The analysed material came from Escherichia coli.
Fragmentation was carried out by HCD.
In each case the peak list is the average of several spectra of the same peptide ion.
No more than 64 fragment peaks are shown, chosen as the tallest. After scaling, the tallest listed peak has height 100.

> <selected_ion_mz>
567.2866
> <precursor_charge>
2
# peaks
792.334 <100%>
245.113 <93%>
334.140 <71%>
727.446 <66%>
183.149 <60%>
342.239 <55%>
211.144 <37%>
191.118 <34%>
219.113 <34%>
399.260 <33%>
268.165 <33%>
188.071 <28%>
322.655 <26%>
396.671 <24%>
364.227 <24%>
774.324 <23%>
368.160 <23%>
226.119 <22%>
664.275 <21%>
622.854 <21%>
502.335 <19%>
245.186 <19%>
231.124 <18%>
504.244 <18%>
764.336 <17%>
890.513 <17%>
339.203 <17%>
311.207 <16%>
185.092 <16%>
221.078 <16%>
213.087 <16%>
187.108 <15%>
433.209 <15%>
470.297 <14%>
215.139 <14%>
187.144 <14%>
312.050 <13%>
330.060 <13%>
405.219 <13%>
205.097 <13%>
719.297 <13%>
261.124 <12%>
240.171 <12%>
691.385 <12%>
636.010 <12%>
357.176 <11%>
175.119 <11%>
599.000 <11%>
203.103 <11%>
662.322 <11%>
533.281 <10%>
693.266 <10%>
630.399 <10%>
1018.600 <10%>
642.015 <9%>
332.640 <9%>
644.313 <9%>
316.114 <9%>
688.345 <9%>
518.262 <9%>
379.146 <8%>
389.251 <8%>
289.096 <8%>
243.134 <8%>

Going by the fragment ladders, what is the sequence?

Given a precursor m/z of 567.2866 and a charge of 2+, the neutral mass equals 1132.559 Da.

y series, C-terminal residue first, counted from water plus a proton (19.018):
y2 245.186: +226.168 = maybe L/I + L/I
y3 342.239: +97.053 = P
y4 399.260: +57.021 = G
y5 470.297: +71.037 = A
Delta mass, final y ion to intact peptide (MH+): 663.27 = an unread stretch

b ladder as read from the N-terminus, with a proton (1.007) as the base:
b2 219.113: +218.106 = possibly A + F
b3 334.140: +115.027 = D
b4 433.209: +99.069 = V
b5 504.244: +71.035 = A
b? 664.275: +160.031 = possibly C + G
b? 792.334: +128.059 = possibly Q, or A + G
What remains between the final b ion and the whole peptide (MH+, less water)? 323.22 = an unread stretch

From these steps alone: <gap 218.106>DVA<gap 160.031>AGP<gap 226.168>.

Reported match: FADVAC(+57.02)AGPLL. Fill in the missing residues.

218.106 = FA (calculated 218.106)
160.031 = C(+57.02) (calculated 160.031)
226.168 = LL (calculated 226.168)
Calculated mass 1132.559 Da; observed 1132.559 Da.

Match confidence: 0.99
Interpreted peaks: 191.118 -> a2, 219.113 -> b2, 226.119 -> internal-AGP, 245.186 -> y2, 268.165 -> internal-GPL, 289.096 -> internal-C(+57.02)AG, 334.140 -> b3, 339.203 -> internal-AGPL, 342.239 -> y3, 357.176 -> internal-ADVA, 399.260 -> y4, 405.219 -> a4, 433.209 -> b4, 470.297 -> y5, 504.244 -> b5, 664.275 -> b6, 764.336 -> a8, 774.324 -> b8-H2O, 792.334 -> b8